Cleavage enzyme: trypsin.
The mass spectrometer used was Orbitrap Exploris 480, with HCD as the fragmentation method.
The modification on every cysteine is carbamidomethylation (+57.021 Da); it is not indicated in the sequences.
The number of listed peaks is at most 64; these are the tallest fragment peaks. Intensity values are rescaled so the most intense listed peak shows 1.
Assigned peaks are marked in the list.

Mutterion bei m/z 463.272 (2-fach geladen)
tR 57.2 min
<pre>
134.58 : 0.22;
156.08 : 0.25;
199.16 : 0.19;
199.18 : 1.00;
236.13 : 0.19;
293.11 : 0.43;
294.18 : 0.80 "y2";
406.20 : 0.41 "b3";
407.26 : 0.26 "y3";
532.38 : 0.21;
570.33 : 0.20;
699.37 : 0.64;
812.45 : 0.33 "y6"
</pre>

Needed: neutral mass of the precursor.
Computed: 924.529 Da. Method: (m/z − 1.00728) × 2.

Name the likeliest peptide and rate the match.
IEYLLFK (confidence 98%)